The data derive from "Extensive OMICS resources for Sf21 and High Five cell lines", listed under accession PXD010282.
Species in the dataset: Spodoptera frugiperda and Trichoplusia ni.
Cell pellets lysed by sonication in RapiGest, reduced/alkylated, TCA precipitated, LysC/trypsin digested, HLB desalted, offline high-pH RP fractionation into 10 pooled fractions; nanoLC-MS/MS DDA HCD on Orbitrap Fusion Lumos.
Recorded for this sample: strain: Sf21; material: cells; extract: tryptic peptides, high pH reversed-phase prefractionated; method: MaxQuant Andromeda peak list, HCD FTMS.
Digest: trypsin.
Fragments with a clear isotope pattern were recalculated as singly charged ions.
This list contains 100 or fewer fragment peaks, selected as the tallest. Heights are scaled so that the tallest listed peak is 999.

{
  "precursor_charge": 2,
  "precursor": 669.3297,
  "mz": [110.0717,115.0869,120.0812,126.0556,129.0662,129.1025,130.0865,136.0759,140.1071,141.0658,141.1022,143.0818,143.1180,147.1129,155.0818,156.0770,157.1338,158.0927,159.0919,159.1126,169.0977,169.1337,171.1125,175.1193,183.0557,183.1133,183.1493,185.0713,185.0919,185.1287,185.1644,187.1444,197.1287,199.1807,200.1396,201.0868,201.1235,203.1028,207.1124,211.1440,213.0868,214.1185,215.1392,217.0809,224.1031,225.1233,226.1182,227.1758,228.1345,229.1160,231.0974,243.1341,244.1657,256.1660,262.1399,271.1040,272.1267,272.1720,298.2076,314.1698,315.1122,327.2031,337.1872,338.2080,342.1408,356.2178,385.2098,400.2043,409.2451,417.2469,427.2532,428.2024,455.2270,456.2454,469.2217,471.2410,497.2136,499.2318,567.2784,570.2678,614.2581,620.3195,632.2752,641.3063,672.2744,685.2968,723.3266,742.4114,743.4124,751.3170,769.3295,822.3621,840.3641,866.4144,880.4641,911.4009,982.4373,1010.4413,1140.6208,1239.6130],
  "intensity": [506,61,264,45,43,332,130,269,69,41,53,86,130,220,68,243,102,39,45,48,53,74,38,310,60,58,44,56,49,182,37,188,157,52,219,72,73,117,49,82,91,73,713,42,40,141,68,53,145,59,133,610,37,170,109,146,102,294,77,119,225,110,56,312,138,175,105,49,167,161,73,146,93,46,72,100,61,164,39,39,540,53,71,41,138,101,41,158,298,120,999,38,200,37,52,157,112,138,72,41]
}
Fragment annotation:
y7 769.3295
a2 215.1392
b2 243.1341
PGC[+57.0215]LAD internal 614.2581
H immonium 110.0717
b3-H2O 338.2080
y1 156.0770
PGC[+57.0215] internal 315.1122
y8 840.3641
b3 356.2178
LAA internal 256.1660
b4-H2O 409.2451
PGC[+57.0215]LA internal 499.2318
y9 911.4009
y2 271.1040
b2-H2O 225.1233
y3 342.1408
y6 672.2744
y7-H2O 751.3170
y10 982.4373
LAAA internal 327.2031
y4 455.2270
b4 427.2532
AAA internal 214.1185
APG internal 226.1182
y8-H2O 822.3621
Candidates:
1. ELLAAAPGC[+57.0215]LADH (secure)
Mods: carbamidomethylation on C9
Formula: C57H92N16O19S
Monoisotopic mass: 1336.6445 Da
Precursor mass error: +0.2 ppm
Share of listed intensity explained: 47%
Order taken from the database: E1-L2, G8-C9